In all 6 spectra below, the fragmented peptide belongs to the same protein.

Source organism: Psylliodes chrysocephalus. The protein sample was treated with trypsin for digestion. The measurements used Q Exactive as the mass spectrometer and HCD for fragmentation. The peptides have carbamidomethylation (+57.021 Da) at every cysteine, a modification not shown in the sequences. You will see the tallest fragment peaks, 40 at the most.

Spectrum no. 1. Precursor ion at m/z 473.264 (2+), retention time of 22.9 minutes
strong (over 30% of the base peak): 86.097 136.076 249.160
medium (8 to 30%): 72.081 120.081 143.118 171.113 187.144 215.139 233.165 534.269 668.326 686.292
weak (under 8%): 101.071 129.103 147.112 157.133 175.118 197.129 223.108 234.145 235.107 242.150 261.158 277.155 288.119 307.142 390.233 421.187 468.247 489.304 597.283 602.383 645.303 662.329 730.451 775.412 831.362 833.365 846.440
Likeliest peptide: VAIQLNCK
Probability correct: 0.99
Explained peaks: y1 (147.112); y2 (307.142); y3 (421.187); y4 (534.269); y5 (662.329); y6 (775.412); y7 (846.440); b2 (171.113); y1-H2O (129.103); y5-NH3 (645.303); a2 (143.118); internal-IQ (242.150); imm(V) (72.081); imm(L/I) (86.097); imm(Q) (101.071)

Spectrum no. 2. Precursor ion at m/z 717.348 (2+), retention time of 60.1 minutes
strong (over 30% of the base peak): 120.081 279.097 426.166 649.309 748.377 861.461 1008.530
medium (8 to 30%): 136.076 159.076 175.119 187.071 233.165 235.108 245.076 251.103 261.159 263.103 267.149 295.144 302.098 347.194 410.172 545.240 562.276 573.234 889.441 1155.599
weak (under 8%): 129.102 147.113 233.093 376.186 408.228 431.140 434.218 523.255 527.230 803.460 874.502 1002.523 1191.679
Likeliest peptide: YDFFIVSQCVR
Probability correct: 0.99
Explained peaks: y1 (175.119); y3 (434.218); y4 (562.276); y5 (649.309); y6 (748.377); y7 (861.461); y8 (1008.530); y9 (1155.599); b2 (279.097); b3 (426.166); b4 (573.234); a2 (251.103); a4 (545.240); internal-FI-CO (233.165); internal-DF-CO (235.108); internal-FI (261.159); internal-DF (263.103); internal-FF-CO (267.149); internal-FF (295.144); internal-FFI (408.228); internal-DFF (410.172); internal-DFFI (523.255); imm(F) (120.081); imm(Y) (136.076)

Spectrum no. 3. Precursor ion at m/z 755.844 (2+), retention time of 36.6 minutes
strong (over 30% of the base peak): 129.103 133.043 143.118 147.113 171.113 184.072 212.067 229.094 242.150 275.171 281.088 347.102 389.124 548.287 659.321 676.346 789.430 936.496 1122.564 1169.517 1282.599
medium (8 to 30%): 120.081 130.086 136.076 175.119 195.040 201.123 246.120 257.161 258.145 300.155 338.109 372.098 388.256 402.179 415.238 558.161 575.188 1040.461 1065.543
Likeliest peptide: NNCGEFLQCLQK
Probability correct: 0.99
Explained peaks: y1 (147.113); y2 (275.171); y3 (388.256); y4 (548.287); y5 (676.346); y6 (789.430); y7 (936.496); y8 (1065.543); y9 (1122.564); y10 (1282.599); b2 (229.094); b3 (389.124); b5 (575.188); y1-H2O (129.103); y1-NH3 (130.086); y2-H2O (257.161); y2-NH3 (258.145); y5-NH3 (659.321); b2-NH3 (212.067); b3-NH3 (372.098); b5-NH3 (558.161); internal-LQ (242.150); internal-CGE (347.102); internal-LQC (402.179); imm(F) (120.081); imm(C(cam)) (133.043)

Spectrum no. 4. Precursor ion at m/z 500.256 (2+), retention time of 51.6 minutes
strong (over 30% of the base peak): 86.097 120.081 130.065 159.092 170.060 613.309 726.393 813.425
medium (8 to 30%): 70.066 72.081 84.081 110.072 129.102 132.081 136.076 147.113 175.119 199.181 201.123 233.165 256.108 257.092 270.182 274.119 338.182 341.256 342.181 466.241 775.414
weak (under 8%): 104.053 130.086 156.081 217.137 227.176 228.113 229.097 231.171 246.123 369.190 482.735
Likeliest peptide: WSLFQYR
Probability correct: 0.99
Explained peaks: y1 (175.119); y2 (338.182); y3 (466.241); y4 (613.309); y5 (726.393); y6 (813.425); b2 (274.119); b2-H2O (256.108); b3-H2O (369.190); a2 (246.123); internal-SL (201.123); imm(L/I) (86.097); imm(F) (120.081); imm(Y) (136.076); imm(W) (159.092)

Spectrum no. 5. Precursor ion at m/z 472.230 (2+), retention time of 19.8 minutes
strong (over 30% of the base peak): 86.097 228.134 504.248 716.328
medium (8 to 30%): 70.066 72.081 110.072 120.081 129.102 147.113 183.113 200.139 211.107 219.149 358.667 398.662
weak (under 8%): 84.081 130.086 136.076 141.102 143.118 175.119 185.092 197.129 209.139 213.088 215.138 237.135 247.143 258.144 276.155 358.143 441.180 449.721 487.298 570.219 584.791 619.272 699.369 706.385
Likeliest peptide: INPDPMEK
Probability correct: 0.98
Explained peaks: y1 (147.113); y2 (276.155); y4 (504.248); y5 (619.272); y6 (716.328); y6++ (358.667); b2 (228.134); y1-H2O (129.102); y1-NH3 (130.086); y2-H2O (258.144); b2-NH3 (211.107); a2 (200.139); internal-PD-CO (185.092); internal-PD (213.088); internal-PME (358.143); internal-PDPM (441.180); internal-PDPME (570.219); imm(P) (70.066); imm(K-NH3) (84.081); imm(L/I) (86.097)

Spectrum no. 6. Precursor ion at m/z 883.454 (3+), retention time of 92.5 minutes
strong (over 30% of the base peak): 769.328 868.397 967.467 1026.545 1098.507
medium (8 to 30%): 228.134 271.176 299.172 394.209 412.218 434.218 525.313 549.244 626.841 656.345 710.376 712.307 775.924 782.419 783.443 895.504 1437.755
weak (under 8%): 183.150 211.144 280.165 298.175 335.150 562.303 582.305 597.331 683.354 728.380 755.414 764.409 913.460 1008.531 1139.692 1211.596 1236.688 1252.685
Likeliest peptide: IGGAPWTVLMPLSNLMVVGYDVCR
Probability correct: 0.99
Explained peaks: y2 (335.150); y3 (434.218); y4 (549.244); y5 (712.307); y6 (769.328); y7 (868.397); y8 (967.467); y9 (1098.507); y10 (1211.596); b3 (228.134); b4 (299.172); b6 (582.305); b7 (683.354); b8 (782.419); b9 (895.504); b10 (1026.545); b12 (1236.688); b14 (1437.755); b8-H2O (764.409); b10-H2O (1008.531); a4 (271.176); internal-PL-CO (183.150); internal-PL (211.144); internal-PLS-H2O (280.165); internal-PLS (298.175); internal-PLSN (412.218); internal-PLSNLM (656.345); internal-PWTVLM (728.380)

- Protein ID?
  Piwi (PSYICH_LOCUS14431, A0A9P0D8T4).

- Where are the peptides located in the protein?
  WSLFQYR (170-176), INPDPMEK (217-224), NNCGEFLQCLQK (544-555), VAIQLNCK (643-650), IGGAPWTVLMPLSNLMVVGYDVCR (651-674), YDFFIVSQCVR (811-821).

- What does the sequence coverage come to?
  70 of 897 amino acid residues (8%).